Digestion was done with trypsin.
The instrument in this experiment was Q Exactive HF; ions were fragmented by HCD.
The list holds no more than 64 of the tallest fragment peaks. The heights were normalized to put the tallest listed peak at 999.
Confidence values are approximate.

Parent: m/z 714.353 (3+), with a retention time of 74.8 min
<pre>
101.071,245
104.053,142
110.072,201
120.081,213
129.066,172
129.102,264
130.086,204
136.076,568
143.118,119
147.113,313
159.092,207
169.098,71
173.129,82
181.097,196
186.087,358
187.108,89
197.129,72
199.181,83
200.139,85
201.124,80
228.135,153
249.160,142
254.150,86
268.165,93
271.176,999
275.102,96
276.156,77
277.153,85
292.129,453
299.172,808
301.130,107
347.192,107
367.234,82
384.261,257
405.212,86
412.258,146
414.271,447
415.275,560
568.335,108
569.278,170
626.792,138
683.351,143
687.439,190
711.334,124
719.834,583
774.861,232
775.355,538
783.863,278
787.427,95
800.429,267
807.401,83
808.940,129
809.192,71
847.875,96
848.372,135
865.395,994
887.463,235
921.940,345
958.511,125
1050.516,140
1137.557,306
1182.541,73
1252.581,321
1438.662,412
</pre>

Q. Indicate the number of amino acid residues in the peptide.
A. Peptide length = 19 residues.

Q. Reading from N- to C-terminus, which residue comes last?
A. That is lysine (K).

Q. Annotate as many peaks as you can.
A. 147.11 [y1] | 276.16 [y2] | 347.19 [y3] | 800.43 [y7] | 887.46 [y8] | 1050.52 [y9] | 1137.56 [y10] | 569.28 [y10²⁺] | 1252.58 [y11] | 626.79 [y11²⁺] | 719.83 [y12²⁺] | 783.86 [y13²⁺] | 865.40 [y14²⁺] | 921.94 [y15²⁺] | 129.07 [b2] | 186.09 [b3] | 299.17 [b4] | 412.26 [b5] | 1438.66 [b13] | 129.10 [y1-H2O] | 130.09 [y1-NH3] | 774.86 [y13-H2O²⁺] | 775.36 [y13-NH3²⁺] | 101.07 [a2] | 271.18 [a4] | 384.26 [a5] | 228.14 [GGL internal] | 249.16 [IY-CO internal] | 277.15 [IY internal] | 292.13 [YQ internal] | 405.21 [IYQ internal] | 136.08 [imm Y] | 159.09 [imm W]

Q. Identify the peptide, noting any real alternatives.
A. AGGLIYQWDSYSPRAEAEK
Assignment confidence: near certain

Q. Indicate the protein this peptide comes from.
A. Trafficking protein particle complex subunit 4 (Trappc4, Q9ES56), residues 12 to 30.

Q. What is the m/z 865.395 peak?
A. The identity of the m/z 865.395 peak is y14²⁺: the last 14 residues (YQWDSYSPRAEAEK), charge 2+.

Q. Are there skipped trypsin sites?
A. 1 in total, after R14.

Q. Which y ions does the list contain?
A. y1, y2, y3, y7, y8, y9, y10, y11, y12, y13, y14 and y15.